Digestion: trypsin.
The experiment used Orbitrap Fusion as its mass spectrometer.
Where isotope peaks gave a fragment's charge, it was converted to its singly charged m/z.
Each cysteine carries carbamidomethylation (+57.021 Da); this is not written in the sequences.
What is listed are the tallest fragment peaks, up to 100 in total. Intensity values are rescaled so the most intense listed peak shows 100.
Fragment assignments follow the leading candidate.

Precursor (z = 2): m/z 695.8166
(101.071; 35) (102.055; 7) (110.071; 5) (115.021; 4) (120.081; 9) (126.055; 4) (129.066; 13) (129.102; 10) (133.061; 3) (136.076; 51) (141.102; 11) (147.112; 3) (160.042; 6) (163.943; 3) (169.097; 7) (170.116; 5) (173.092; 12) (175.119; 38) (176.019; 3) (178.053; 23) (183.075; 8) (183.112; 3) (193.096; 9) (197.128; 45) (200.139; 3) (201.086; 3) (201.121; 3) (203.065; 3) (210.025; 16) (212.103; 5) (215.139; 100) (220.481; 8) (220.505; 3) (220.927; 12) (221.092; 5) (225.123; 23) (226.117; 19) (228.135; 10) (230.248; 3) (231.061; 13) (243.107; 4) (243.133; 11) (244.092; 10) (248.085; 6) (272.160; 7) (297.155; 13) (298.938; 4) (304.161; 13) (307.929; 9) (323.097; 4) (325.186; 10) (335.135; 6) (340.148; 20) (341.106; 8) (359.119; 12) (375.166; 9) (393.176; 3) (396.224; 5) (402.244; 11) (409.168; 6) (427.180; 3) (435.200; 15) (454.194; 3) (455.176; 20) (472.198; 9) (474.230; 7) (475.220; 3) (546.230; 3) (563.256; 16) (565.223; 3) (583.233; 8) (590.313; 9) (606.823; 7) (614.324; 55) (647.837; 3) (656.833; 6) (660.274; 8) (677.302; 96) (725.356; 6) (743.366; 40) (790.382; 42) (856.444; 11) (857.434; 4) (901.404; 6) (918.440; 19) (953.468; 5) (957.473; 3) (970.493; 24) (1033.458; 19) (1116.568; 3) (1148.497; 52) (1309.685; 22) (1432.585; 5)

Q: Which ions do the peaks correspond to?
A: {"Imm-Q": 101.071, "a1": 102.055, "y1": 175.119, "int(IN-CO)": 200.139, "int(DD-CO)": 203.065, "a2": 215.139, "b2-H2O": 225.123, "int(IN)": 228.135, "int(DD)": 231.061, "int(NQ)": 243.107, "b2": 243.133, "int(DQ)": 244.092, "y2": 304.161, "b3-H2O": 340.148, "int(DDQ)": 359.119, "y3": 435.200, "b4-H2O": 455.176, "y4-NH3": 546.230, "y4": 563.256, "b5-H2O": 583.233, "y5-NH3": 660.274, "y5": 677.302, "y6": 790.382, "y7-NH3": 901.404, "y7": 918.440, "y8": 1033.458, "y9": 1148.497}

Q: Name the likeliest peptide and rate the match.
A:
1. EIDDQINQMER - high

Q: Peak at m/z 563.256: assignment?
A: Ion: y4. m/z: 563.256. Corresponds to the last 4 residues (QMER), charge 1+.

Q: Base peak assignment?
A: At m/z 215.139: a2, corresponding to the first 2 residues (EI), charge 1+, minus CO.